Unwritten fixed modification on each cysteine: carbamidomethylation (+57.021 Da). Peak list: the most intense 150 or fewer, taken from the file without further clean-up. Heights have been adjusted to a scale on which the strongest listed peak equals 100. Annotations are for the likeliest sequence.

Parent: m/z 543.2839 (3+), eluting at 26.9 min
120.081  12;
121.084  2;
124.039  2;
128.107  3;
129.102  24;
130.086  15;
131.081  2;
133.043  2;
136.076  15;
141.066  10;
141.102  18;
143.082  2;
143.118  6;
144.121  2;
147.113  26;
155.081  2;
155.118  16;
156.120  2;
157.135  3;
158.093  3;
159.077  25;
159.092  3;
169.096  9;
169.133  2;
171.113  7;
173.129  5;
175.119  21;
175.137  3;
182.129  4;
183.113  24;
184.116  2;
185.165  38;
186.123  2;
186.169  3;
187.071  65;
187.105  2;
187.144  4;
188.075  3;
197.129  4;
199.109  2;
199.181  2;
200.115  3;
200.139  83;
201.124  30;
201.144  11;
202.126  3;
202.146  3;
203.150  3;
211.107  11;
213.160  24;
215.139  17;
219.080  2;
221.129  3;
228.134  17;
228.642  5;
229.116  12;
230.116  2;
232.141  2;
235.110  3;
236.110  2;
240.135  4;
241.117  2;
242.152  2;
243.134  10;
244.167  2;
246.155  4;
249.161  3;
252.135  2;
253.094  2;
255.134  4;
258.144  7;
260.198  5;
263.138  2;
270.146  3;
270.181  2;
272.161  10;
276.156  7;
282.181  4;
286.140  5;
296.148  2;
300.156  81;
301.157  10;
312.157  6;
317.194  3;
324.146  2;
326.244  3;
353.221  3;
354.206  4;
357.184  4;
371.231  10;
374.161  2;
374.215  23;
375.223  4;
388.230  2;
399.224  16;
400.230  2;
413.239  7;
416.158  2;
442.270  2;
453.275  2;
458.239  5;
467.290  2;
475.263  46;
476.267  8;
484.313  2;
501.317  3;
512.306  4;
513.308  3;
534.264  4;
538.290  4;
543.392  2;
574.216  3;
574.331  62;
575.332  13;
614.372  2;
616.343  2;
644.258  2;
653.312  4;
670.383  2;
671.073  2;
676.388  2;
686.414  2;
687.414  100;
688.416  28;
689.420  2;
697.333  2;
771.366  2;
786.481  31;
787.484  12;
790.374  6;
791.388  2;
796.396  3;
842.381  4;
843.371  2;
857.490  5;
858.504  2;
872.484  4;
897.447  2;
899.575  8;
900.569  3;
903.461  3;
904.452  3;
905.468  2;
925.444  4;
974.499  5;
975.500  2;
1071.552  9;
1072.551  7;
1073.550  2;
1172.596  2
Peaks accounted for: 200.139 (a2), 147.113 (y1), 129.102 (y1-H2O), 228.134 (b2), 136.076 (imm Y), 130.086 (y1-NH3), 211.107 (b2-NH3), 201.144 (a2 M+1), 1071.552 (y9), 258.144 (y2-H2O), 276.156 (y2), 1072.551 (y9 M+1), 790.374 (y6), 974.499 (y8), 357.184 (b3), 375.223 (y3), 538.290 (y4), 653.312 (y5), 903.461 (y7), 202.146 (a2 M+2), 1073.550 (y9 M+2), 975.500 (y8 M+1), 1172.596 (y10)
Proposed peptides:
1) NIEVTPALHDYVEK: 99%
Calculated monoisotopic mass: 1626.8253 Da; Explained intensity: 20%; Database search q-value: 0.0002; Neutral mass: 1626.830 Da
Further peaks fit a co-eluting peptide: GELVLVTGAAR, 2+, precursor 543.32. Ions: 175.119 (y1), 187.071 (b2), 246.155 (y2), 300.156 (b3), 317.194 (y3), 374.215 (y4), 399.224 (b4), 475.263 (y5), 512.306 (b5), 574.331 (y6), 687.414 (y7), 786.481 (y8), 899.575 (y9)

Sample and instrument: Proteins were subjected to digestion with trypsin. Acquisition details: instrument Q Exactive HF, fragmentation HCD.